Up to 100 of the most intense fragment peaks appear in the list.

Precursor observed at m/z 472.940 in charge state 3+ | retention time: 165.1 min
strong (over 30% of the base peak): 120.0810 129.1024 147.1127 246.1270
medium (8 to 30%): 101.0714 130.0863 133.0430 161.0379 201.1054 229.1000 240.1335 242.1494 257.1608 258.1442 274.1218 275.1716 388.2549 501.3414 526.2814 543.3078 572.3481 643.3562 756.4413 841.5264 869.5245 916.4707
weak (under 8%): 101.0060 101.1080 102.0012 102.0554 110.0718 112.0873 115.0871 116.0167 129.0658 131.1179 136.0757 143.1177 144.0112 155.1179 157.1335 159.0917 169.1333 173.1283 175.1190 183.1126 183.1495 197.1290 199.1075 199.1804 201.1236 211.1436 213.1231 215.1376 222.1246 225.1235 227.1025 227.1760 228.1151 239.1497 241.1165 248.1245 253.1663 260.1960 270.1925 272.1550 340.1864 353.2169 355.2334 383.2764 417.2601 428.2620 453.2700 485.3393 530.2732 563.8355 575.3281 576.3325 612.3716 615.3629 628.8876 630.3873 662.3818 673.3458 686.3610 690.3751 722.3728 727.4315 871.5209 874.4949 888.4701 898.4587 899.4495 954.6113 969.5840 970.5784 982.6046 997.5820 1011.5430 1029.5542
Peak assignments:
| m/z | ion |
|---|---|
| 147.1127 | y1 |
| 275.1716 | y2 |
| 388.2549 | y3 |
| 501.3414 | y4 |
| 630.3873 | y5 |
| 727.4315 | y6 |
| 874.4949 | y7 |
| 572.3481 | y9^2+ |
| 628.8876 | y10^2+ |
| 274.1218 | b2 |
| 543.3078 | b4 |
| 272.1550 | b4^2+ |
| 690.3751 | b5 |
| 916.4707 | b7 |
| 1029.5542 | b8 |
| 129.1024 | y1-18 |
| 130.0863 | y1-17 |
| 257.1608 | y2-18 |
| 258.1442 | y2-17 |
| 612.3716 | y5-18 |
| 563.8355 | y9-17^2+ |
| 526.2814 | b4-17 |
| 673.3458 | b5-17 |
| 898.4587 | b7-18 |
| 899.4495 | b7-17 |
| 1011.5430 | b8-18 |
| 133.0430 | a1 |
| 246.1270 | a2 |
| 662.3818 | a5 |
| 888.4701 | a7 |
| 199.1075 | internal-PE-28 |
| 199.1804 | internal-IL-28 |
| 227.1025 | internal-PE |
| 227.1760 | internal-IL |
| 242.1494 | internal-LQ |
| 270.1925 | internal-LR |
| 340.1864 | internal-PEI |
| 355.2334 | internal-ILQ |
| 383.2764 | internal-ILR |
| 417.2601 | internal-LRF |
| 453.2700 | internal-PEIL |
| 530.2732 | internal-RFPE |
| 101.0714 | immonium Q |
| 101.1080 | immonium K |
| 102.0554 | immonium E |
| 112.0873 | immonium R-17 |
| 120.0810 | immonium F |
Top candidate: C(+57.02)ILRFPEILQK (prob. 99%)
Monoisotopic mass: 1415.7959 Da | Cleavages seen: 9 of 10 | Source protein: Arginine--tRNA ligase, cytoplasmic (RARS1, P54136) | Precursor neutral mass: 1415.798 Da | Order not fixed by the main ion series: L3-R4

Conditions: The sample comes from Homo sapiens. Conditions of this sample: material: cell line; strain: JHOS4. The peptides come from proteins digested with trypsin. Precursor fragmentation: HCD.